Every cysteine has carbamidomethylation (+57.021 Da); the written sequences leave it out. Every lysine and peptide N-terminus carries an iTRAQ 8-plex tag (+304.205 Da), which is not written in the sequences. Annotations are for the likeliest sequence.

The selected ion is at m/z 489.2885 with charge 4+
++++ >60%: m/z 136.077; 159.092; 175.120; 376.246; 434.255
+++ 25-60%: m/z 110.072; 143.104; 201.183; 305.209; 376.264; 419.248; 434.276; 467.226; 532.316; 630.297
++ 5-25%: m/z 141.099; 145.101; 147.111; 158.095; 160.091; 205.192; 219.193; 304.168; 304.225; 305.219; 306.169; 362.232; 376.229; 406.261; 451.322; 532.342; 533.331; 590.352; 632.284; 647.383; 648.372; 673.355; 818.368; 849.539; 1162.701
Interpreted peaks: y1-NH3 at 158.10 | y1 at 175.12 | y2 at 304.17 | intact tag at 305.21 | a1 at 406.26 | b1 at 434.26 | y6²⁺ at 532.32 | b2 at 533.33 | b3 at 590.35 | y4 at 849.54 | y7 at 1162.70
Ranking:
1) EVGTTVVDKLER, near certain, 99%
Modified residues: only the fixed ones; Molecular formula: C71[13C]14H148N22[15N]2O27; Cleavages seen: 8 of 11; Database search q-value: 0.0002; Order taken from the database: V7-D8, K9-L10

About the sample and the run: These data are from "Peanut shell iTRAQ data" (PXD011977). In terms of species, the sample is from Arachis hypogaea. The sample: run type: fraction series; material: shell; extract: high-pH reversed-phase peptide fraction; itraq channels: mixed treatment conditions. The protein sample was treated with trypsin for digestion. Instrument used: TripleTOF 5600.